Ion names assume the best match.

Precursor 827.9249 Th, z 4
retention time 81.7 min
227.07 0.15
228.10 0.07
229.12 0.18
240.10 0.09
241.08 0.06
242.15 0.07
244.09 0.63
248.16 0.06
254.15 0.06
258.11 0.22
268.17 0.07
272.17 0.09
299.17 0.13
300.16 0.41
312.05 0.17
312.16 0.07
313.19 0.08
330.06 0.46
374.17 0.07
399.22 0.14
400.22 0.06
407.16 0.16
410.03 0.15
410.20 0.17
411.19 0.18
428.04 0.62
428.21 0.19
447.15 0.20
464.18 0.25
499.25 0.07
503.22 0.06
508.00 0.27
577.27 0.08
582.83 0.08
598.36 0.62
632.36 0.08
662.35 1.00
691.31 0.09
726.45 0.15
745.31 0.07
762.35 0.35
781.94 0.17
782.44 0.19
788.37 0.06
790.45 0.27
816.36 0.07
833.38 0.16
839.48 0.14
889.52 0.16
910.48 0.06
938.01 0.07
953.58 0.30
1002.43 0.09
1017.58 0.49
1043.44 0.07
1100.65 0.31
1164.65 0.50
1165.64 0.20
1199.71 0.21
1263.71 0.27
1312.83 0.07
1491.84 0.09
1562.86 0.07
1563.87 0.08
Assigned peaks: 227.07 is b2-NH3 | 229.12 is int. EV | 240.10 is int. QE-H2O | 242.15 is int. QI | 244.09 is b2 | 248.16 is y2 | 258.11 is int. QE | 268.17 is int. PGI | 299.17 is int. INA | 300.16 is int. EVA | 313.19 is int. AQI | 374.17 is int. SSAQ | 399.22 is int. ADIV | 407.16 is b3 | 428.21 is int. AQEV | 447.15 is b4-NH3 | 464.18 is b4 | 577.27 is b5 | 582.83 is y11 2+ | 598.36 is y6-CH4SO | 632.36 is y12 2+ | 662.35 is y6 | 691.31 is b6 | 726.45 is y7-CH4SO | 745.31 is b7-NH3 | 762.35 is b7 | 781.94 is y15 2+ | 782.44 is y15 2+ isotope | 790.45 is y7 | 816.36 is b8-NH3 | 833.38 is b8 | 889.52 is y8 | 938.01 is y18 2+ | 953.58 is y10-CH4SO | 1017.58 is y10 | 1100.65 is y11-CH4SO | 1164.65 is y11 | 1199.71 is y12-CH4SO | 1263.71 is y12 | 1491.84 is y14 | 1562.86 is y15 | 1563.87 is y15 isotope
ID: DQYGINAASSAQEVAQIADIVFGAVKPGIM(+15.99)TK (98%)
Mods: oxidation on M30 | Molecular formula: C145H234N38O48S | Monoisotopic mass: 3307.6758 Da | Precursor error: -1.6 ppm | Explained intensity: 74% | Cleavages seen: 17 of 31 | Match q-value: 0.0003 | Observed mass: 3307.670 Da

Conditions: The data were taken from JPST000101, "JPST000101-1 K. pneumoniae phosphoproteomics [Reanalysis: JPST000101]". The sample was sourced from Klebsiella pneumoniae. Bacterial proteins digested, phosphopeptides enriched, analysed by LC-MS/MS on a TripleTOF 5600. Conditions of this sample: extract: phosphopeptide enrichment. The protein sample was treated with trypsin for digestion. Instrument for these spectra: TripleTOF 5600.